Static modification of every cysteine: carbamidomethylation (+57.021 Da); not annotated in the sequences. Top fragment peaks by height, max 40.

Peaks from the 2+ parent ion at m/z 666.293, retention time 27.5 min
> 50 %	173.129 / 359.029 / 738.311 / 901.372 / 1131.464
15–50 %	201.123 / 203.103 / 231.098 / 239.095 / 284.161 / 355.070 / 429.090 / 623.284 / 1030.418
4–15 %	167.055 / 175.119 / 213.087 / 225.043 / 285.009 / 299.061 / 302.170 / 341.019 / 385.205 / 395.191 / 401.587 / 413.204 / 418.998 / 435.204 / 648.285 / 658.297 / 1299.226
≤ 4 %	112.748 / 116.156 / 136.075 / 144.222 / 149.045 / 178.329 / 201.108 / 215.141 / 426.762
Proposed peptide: SLTEYN[Deamidated]STMER [firm]
Mods: deamidation on N6
Organism: Homo sapiens
Observed mass: 1330.571 Da
Order not shown by the fragments: S1-L2, S7-T8, M9-E10
Assignments: 175.12 (y_1), 435.20 (y_3), 623.28 (y_5), 738.31 (y_6), 901.37 (y_7), 1030.42 (y_8), 1131.46 (y_9), 201.12 (b_2), 302.17 (b_3), 284.16 (b_3-H2O), 413.20 (b_4-H2O), 173.13 (a_2), 203.10 (int(TE-CO)), 213.09 (int(TE-H2O)), 215.14 (int(LT)), 231.10 (int(TE)), 136.08 (imm. Y)

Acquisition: Organism(s): Homo sapiens. Proteolytic enzyme: trypsin. Fragmentation technique: HCD.